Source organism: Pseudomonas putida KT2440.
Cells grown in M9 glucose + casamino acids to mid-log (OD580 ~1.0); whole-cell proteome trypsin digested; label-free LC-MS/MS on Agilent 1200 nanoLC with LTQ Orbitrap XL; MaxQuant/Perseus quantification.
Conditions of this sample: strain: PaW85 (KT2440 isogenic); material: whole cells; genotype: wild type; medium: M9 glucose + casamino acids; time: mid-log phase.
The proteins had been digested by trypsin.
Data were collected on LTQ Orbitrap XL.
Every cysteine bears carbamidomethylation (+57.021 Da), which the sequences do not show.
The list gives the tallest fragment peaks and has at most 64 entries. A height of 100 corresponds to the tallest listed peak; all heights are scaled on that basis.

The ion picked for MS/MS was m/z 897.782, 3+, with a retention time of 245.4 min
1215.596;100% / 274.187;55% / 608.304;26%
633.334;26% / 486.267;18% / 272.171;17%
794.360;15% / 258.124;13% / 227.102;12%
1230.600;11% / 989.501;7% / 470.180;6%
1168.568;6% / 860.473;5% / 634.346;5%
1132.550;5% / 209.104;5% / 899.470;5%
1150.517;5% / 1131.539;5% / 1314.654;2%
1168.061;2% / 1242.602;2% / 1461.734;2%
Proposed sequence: ASITGEIVMDNVFVPEENIFPDVR
Est. probability: 0.90
Alternatives: nothing close
PTMs: none
Calculated mass: 2690.3262 Da
Explained intensity: 76%
Source protein: glutaryl-CoA dehydrogenase (ETF) (gcdH, Q88RH2)
Location: 216-239
Precursor neutral mass: 2690.324 Da
Fragment assignments:
| m/z | ion |
|---|---|
| 227.102 | int. PE |
| 274.187 | y2 |
| 486.267 | y4 |
| 608.304 | y10++ |
| 633.334 | y5 |
| 989.501 | y8 |
| 1131.539 | b11 |
| 1132.550 | b11 M+1 |
| 1215.596 | y10 |
| 1230.600 | b12 |
| 1314.654 | y11 |
| 1461.734 | y12 |